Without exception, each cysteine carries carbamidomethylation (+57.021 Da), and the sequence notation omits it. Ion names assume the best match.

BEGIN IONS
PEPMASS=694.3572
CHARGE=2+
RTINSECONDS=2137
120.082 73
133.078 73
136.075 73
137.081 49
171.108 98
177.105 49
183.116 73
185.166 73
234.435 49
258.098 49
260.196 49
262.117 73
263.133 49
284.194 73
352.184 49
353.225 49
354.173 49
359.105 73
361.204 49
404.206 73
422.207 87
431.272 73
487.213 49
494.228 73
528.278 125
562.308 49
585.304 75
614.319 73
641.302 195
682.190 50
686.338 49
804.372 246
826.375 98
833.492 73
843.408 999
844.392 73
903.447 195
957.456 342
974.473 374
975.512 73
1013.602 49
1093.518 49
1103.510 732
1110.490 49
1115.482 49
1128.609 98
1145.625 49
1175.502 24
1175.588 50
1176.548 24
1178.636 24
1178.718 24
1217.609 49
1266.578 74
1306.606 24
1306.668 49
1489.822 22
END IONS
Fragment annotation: 120.082 is immonium F, 284.194 is b3, 361.204 is y2, 422.207 is y6²⁺, 431.272 is b4, 528.278 is b5-NH3, 826.375 is y6-NH3, 843.408 is y6, 957.456 is y7, 1217.609 is y9
Best match: GLIFNPQQEWR
Probability correct: 99%
Calculated monoisotopic mass: 1386.7044 Da | Precursor error: -3.3 ppm | Cleavages seen: 5 of 10 | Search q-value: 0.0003 | Protein's organism: Actinidia chinensis

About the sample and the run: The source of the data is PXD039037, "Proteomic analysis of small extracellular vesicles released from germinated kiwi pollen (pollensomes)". Taxonomy: Actinidia chinensis. Sample conditions: material: extracellular vesicles from pollen; treatment: germinated pollen; medium: germination medium (10% sucrose, boric acid, calcium nitrate). Peptides were generated by digestion with trypsin. The measurements were made on TripleTOF 6600.